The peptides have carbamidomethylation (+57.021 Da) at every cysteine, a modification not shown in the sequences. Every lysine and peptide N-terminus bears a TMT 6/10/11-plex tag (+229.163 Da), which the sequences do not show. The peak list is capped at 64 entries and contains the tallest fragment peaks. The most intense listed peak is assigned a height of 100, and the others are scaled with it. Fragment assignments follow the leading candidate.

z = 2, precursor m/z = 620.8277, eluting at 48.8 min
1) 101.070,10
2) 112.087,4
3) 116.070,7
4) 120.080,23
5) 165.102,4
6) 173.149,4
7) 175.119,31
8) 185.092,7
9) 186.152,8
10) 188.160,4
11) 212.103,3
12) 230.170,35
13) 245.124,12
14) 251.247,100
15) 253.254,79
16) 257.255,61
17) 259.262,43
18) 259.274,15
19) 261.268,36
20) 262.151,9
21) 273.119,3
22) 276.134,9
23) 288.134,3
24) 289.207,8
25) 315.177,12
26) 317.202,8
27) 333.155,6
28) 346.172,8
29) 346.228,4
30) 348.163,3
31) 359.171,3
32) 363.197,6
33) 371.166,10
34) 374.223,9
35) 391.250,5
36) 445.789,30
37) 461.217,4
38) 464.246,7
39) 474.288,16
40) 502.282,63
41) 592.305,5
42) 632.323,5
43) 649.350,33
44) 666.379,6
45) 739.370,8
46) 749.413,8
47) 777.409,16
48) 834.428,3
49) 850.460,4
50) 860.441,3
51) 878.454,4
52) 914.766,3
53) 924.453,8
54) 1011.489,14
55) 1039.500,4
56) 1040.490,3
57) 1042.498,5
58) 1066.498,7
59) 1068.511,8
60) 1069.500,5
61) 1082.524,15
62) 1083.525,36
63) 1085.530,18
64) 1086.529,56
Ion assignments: 502.282 b(3); 230.170 cleaved tag; 649.350 b(4); 175.119 y(1); 120.080 imm(F); 474.288 a(3); 777.409 b(5); 245.124 y(2)-NH3; 101.070 imm(Q); 374.223 b(2); 262.151 y(2); 749.413 a(5); 924.453 y(8); 317.202 b(1); 739.370 y(6); 289.207 a(1); 346.172 y(3)-NH3; 464.246 y(4); 333.155 internal GQF; 363.197 y(3); 632.323 b(4)-NH3; 592.305 y(5); 850.460 a(6); 346.228 a(2); 878.454 b(6); 461.217 internal GQFQ; 112.087 imm(R-NH3); 860.441 b(6)-H2O
Peptide: SGQFQTTSR
Chance of being right: 99%
Lower-ranked matches: none
PTMs: only the fixed ones
Mass error: -0.2 ppm
Bond coverage: 8 of 8
Protein match: Protein transport protein SEC24 (MGAL_10B011576, A0A8B6CK18)
Location: 406-414
Organism: Mytilus galloprovincialis
Precursor neutral mass: 1239.641 Da
Order taken from the database: none

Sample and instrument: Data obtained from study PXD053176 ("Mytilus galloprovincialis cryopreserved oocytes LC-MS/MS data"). The analysed material came from Mytilus galloprovincialis. Conditions of this sample: material: oocytes; multiplexed conditions: seawater control, DMSO 1.5 M, ethylene glycol 1.5 M, each cryoprotectant with flash freezing or monitored slow freezing; fraction: 4. Protein cleavage by trypsin. Acquisition instrument: LTQ Orbitrap Elite.